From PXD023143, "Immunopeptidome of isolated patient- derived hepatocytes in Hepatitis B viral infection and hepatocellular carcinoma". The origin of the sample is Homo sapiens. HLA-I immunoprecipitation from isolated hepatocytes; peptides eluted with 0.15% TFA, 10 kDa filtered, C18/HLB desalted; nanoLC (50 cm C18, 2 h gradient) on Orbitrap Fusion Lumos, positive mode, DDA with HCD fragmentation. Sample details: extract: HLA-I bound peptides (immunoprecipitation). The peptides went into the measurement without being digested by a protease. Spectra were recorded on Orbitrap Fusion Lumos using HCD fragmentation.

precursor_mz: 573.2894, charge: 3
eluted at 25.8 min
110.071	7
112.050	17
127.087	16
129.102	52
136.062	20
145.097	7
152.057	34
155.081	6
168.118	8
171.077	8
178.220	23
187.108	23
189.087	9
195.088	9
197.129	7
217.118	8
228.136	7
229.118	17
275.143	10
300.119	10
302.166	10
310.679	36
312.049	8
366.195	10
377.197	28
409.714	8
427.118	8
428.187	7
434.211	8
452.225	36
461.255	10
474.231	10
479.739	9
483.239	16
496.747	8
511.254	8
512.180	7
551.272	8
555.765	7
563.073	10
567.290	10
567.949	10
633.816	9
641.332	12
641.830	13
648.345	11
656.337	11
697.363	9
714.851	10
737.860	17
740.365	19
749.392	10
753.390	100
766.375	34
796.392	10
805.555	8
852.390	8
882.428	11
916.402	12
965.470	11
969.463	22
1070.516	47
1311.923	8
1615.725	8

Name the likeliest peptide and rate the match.
KEGHPVTSEPSRPEPA
Probability correct: 99%

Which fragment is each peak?
y7 = 753.390, y10 = 1070.516, b4 = 452.225, b14^2 = 766.375, y7^2 = 377.197, y2 = 187.108, y9 = 969.463, b9^2 = 483.239, y6 = 656.337, b6 = 648.345, b9 = 965.470, y8 = 882.428, b9-18^2 = 474.231, b5^2 = 275.143, b7 = 749.392, precursor-18^3 = 567.290, b7-18^2 = 366.195, internal TS = 189.087, internal GH = 195.088, y12^2 = 633.816, b8-18^2 = 409.714, internal TS-18 = 171.077, b4-18 = 434.211, immonium H = 110.071, internal PV = 197.129